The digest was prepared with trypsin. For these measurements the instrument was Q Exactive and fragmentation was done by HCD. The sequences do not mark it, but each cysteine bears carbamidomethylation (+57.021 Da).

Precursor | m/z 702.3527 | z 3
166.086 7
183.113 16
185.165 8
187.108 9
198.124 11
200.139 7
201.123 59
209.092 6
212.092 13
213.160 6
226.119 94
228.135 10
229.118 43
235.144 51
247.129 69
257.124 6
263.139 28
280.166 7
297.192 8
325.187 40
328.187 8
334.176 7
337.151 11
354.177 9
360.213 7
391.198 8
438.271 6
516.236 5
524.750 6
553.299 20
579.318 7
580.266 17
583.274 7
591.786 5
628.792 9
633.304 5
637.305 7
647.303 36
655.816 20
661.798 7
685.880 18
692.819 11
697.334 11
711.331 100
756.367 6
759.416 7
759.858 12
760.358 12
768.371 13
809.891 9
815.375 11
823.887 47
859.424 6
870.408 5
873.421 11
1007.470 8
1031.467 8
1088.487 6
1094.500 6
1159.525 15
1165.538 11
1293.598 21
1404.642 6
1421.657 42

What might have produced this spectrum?
VYAGVEHNHSAQQPQVLDI, confident, 99%

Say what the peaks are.
185.17 [internal VL-CO] | 198.12 [internal QP-CO] | 200.14 [internal QV-CO] | 213.16 [internal VL] | 226.12 [internal QP] | 228.14 [internal QV] | 229.12 [y2-H2O] | 235.14 [a2] | 247.13 [y2] | 257.12 [internal QQ] | 263.14 [b2] | 325.19 [internal PQV] | 328.19 [internal VLD] | 334.18 [b3] | 354.18 [internal QQP] | 360.21 [y3] | 391.20 [b4] | 438.27 [internal PQVL] | 553.30 [internal PQVLD] | 583.27 [b11²⁺] | 647.30 [b12²⁺] | 711.33 [b13²⁺] | 756.37 [b7] | 759.86 [b14²⁺] | 760.36 [b14²⁺ iso1] | 815.38 [b15-NH3²⁺] | 823.89 [b15²⁺] | 870.41 [b8] | 873.42 [b16²⁺] | 1007.47 [b9] | 1094.50 [b10] | 1165.54 [b11] | 1293.60 [b12] | 1404.64 [b13-NH3] | 1421.66 [b13]

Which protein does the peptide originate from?
Large ribosomal subunit protein uL13 (rplM, B6ELJ5), residues 124 to 142.

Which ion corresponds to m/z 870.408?
The signal at m/z 870.408 is annotated b8: the first 8 residues (VYAGVEHN), charge 1+.

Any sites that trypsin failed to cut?
The peptide contains none.

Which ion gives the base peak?
What appears at m/z 711.331 is b13²⁺, namely the first 13 residues (VYAGVEHNHSAQQ), charge 2+.